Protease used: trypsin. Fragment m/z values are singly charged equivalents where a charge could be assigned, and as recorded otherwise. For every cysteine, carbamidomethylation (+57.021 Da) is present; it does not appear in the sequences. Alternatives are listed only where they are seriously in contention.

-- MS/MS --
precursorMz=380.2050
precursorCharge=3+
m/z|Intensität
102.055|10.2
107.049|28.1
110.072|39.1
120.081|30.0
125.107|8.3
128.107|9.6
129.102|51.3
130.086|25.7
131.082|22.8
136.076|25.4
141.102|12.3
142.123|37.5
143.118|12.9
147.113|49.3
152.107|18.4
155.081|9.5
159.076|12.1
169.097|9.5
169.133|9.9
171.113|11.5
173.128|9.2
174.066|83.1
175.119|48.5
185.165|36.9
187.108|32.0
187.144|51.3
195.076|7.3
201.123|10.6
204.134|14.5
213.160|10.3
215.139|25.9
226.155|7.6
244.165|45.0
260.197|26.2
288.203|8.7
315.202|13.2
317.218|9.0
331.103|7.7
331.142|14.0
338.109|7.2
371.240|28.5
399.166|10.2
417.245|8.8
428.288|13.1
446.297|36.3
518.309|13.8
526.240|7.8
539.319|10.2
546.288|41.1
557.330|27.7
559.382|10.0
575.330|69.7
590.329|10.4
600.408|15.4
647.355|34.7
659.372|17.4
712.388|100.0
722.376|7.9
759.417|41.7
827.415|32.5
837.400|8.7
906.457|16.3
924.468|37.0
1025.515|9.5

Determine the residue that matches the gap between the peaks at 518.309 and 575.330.
Gap of 57.021 observed, consistent with residue mass 57.021 for glycine (G).

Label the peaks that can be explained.
m/z 175.12: y(1)+ +R
m/z 371.24: y(3)+ +PV
m/z 518.31: y(4)+ +F
m/z 575.33: y(5)+ +G
m/z 712.39: y(6)+ +H
m/z 827.42: y(7)+ +D
m/z 924.47: y(8)+ +P
m/z 1025.52: y(9)+ +T
m/z 215.14: b(2)+ +LT
m/z 906.46: y(8)-H2O+
m/z 187.14: a(2)+
m/z 110.07: H immonium
m/z 120.08: F immonium

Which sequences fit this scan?
LTPDHGFPVR
Probability correct: 99%

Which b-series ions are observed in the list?
b2.

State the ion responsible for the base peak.
m/z 712.388 represents y(6)+, namely the last 6 residues (HGFPVR), charge 1+.